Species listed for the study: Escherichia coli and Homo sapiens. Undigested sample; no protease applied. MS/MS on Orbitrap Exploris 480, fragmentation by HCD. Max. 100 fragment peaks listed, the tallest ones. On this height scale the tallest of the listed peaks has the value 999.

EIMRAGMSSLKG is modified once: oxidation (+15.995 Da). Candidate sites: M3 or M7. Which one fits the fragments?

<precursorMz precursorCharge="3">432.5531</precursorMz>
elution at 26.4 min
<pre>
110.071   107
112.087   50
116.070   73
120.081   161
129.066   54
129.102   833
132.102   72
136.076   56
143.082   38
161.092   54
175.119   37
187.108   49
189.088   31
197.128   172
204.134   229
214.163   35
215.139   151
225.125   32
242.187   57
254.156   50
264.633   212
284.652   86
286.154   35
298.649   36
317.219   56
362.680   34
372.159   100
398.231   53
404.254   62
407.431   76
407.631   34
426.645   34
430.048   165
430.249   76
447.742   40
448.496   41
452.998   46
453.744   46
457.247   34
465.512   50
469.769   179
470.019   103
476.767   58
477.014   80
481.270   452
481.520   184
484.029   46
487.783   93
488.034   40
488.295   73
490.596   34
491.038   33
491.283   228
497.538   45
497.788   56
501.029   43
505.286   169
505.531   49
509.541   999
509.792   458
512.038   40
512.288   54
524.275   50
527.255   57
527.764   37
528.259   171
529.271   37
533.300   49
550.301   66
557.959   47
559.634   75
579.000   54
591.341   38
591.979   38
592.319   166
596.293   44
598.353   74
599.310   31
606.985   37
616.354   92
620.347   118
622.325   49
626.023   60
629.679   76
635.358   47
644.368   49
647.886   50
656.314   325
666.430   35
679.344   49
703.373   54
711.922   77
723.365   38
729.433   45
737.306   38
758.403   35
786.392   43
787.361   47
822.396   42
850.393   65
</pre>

y9++ at 453.744, y6 at 622.325 and y7 at 679.344: consistent with M3, not with M7. The site is M3, and the peptide is written EIM[+15.9949]RAGMSSLKG.

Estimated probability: 0.99
Peak identities:
112.087  immonium R-NH3
187.108  y2-NH3
204.134  y2
215.139  a2
225.125  b2-H2O
264.633  b4-H2O++
317.219  y3
372.159  b3-H2O
404.254  y4
453.744  y9++
491.283  y5
527.255  y10++
528.259  b4-H2O
622.325  y6
656.314  b6-H2O
679.344  y7
787.361  b7-H2O